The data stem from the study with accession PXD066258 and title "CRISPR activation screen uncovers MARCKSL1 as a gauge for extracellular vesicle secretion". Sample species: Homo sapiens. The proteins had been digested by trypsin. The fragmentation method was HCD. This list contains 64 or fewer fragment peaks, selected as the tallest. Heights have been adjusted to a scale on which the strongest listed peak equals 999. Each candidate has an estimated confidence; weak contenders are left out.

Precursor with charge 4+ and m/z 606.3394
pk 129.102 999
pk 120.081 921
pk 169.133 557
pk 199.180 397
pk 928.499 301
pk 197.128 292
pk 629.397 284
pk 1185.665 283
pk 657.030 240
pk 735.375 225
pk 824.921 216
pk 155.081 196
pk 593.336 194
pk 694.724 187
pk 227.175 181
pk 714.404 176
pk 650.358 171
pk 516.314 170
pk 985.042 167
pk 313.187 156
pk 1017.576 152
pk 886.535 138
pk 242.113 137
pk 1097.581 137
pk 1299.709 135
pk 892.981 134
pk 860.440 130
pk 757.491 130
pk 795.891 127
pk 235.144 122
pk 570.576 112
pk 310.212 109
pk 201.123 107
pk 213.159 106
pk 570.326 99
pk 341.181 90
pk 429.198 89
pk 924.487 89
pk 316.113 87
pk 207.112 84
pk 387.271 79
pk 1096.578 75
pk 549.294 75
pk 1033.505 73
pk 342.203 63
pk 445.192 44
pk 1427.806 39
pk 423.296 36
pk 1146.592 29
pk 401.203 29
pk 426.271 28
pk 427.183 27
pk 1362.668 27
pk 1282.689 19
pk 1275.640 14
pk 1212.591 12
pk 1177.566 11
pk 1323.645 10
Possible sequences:
1) SGPVILADEIKNPAMEKLELVR: very strong
Modified residues: none; Molecular formula: C107H184N28O33S; Mass error: -0.7 ppm; Backbone bonds with an ion: 15 of 21; Organism: Homo sapiens; Observed mass: 2421.328 Da; Order taken from the database: S1-G2, D8-I10, P13-A14, L20-R22
Annotation: 387.271 is y3 +LVR; 516.314 is y4 +E; 629.397 is y5 +L; 757.491 is y6 +K; 886.535 is y7 +E; 1017.576 is y8 +M; 1185.665 is y10 +PA; 593.336 is y10^2; 1299.709 is y11 +N; 650.358 is y11^2; 1427.806 is y12 +K; 714.404 is y12^2; 892.981 is y15^2 +DEI; 928.499 is y16^2 +A; 985.042 is y17^2 +L; 657.030 is y17^3; 694.724 is y18^3 +I; 570.326 is y20^4 +PV; 242.113 is b3 +SGP; 341.181 is b4 +V; 1282.689 is y11-NH3; 824.921 is b16-NH3^2; 313.187 is a4; 310.212 is int(PVI); 316.113 is int(ADE); 342.203 is int(ELV); 423.296 is int(PVIL); 429.198 is int(LADE); 570.576 is y20^4 isotope